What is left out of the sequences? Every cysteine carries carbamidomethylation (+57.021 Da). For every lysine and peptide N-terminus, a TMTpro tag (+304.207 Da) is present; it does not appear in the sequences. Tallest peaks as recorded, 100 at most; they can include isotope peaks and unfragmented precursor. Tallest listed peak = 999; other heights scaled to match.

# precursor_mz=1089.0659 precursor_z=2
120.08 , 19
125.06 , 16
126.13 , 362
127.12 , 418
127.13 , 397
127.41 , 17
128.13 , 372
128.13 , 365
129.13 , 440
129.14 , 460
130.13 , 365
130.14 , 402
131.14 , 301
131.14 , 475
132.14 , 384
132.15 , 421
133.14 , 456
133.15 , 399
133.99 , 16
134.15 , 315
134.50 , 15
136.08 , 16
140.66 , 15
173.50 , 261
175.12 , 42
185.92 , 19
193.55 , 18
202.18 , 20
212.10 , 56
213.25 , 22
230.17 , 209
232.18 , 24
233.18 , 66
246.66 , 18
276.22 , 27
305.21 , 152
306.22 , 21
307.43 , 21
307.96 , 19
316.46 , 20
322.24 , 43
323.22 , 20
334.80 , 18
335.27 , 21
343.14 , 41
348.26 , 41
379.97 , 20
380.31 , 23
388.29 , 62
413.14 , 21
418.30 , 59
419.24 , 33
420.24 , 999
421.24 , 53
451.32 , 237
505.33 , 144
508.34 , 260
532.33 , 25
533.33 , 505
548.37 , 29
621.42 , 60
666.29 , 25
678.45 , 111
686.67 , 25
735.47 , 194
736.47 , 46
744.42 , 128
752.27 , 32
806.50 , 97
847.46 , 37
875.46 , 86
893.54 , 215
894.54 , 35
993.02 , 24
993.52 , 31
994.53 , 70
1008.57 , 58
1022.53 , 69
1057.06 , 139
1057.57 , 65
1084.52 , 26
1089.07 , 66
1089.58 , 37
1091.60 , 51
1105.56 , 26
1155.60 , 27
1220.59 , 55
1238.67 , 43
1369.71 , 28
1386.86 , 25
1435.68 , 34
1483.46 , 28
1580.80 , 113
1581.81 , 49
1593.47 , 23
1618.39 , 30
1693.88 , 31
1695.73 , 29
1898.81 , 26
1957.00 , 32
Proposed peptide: DIPNMFM[Oxidation]DSAGGLGK (near certain)
PTMs: oxidation on M7
Formula: C82[13C]14H155N19[15N]4O29S2
Precursor mass error: +0.9 ppm
Backbone bonds with an ion: 13 of 14
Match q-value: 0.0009
Protein match: Erlin-2 (Erlin2, B5DEH2)
Location: 300-314
Organism: Rattus norvegicus
Neutral mass: 2176.117 Da
Residues whose order the peaks leave open: P3-N4
Labelled peaks: Imm-F at 120.08, reporter ion at 126.13, reporter ion at 127.12, reporter ion at 127.13, reporter ion at 128.13, reporter ion at 128.13, reporter ion at 129.13, reporter ion at 129.14, reporter ion at 130.13, reporter ion at 130.14, reporter ion at 131.14, reporter ion at 131.14, reporter ion at 132.14, reporter ion at 132.15, reporter ion at 133.14, reporter ion at 133.15, reporter ion at 134.15, int PN at 212.10, intact tag at 305.21, intact tag iso1 at 306.22, int PNM at 343.14, b1 at 420.24, b1 iso1 at 421.24, y1 at 451.32, a2 at 505.33, y2 at 508.34, b2 at 533.33, y3 at 621.42, y4 at 678.45, y5 at 735.47, y5 iso1 at 736.47, b4 at 744.42, int PNMFM[Oxidation]D at 752.27, y6 at 806.50, a5 at 847.46, b5 at 875.46, y7 at 893.54, y7 iso1 at 894.54, a6 at 994.53, y8 at 1008.57, b6 at 1022.53, precursor-CH4SO++ at 1057.06, precursor-CH4SO++ iso1 at 1057.57, precursor++ at 1089.07, precursor++ iso1 at 1089.58, y9-CH4SO at 1091.60, b7-CH4SO at 1105.56, y9 at 1155.60, b8-CH4SO at 1220.59, y10-CH4SO at 1238.67, y11-CH4SO at 1369.71, b11-CH4SO at 1435.68, y13-CH4SO at 1580.80, y13-CH4SO iso1 at 1581.81, y14-CH4SO at 1693.88

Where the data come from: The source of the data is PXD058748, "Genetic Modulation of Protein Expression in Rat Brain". Sampled organism(s): Rattus norvegicus. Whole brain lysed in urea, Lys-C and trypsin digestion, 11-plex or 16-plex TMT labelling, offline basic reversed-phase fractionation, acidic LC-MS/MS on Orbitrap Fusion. Sample conditions: material: whole brain. Enzymatic digestion was performed using trypsin. Tandem mass spectra were obtained on Orbitrap Fusion by means of HCD fragmentation.